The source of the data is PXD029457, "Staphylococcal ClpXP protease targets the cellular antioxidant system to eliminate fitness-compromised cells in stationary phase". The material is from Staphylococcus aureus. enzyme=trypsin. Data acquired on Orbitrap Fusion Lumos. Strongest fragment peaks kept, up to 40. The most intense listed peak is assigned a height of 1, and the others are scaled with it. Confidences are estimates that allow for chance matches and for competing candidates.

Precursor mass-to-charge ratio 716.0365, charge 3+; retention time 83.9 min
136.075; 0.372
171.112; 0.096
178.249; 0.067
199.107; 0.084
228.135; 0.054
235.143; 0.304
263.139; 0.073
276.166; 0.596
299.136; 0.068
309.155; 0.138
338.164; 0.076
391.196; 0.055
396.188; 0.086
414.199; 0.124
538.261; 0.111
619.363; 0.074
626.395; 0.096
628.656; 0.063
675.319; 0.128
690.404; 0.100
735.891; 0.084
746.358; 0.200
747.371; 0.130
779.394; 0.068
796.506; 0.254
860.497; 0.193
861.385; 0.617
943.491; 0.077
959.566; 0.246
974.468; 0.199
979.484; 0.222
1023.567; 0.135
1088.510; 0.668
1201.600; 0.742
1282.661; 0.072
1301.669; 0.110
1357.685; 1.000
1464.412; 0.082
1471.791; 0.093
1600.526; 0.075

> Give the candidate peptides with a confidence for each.
VYPTQSIGVINIDAHFDTR
P(correct): 99%
Other candidates: n/a

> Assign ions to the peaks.
y2 (276.166); y3 (391.196); y4 (538.261); y5 (675.319); y5 2+ (338.164); y6 (746.358); y7 (861.385); y8 (974.468); y9 (1088.510); y10 (1201.600); y12 (1357.685); y13 2+ (735.891); y17 3+ (628.656); b2 (263.139); b14 (1471.791); y11-H2O (1282.661); a2 (235.143); internal IG (171.112); internal PT (199.107); internal IN (228.135); internal PTQS (414.199); Imm-Y (136.075)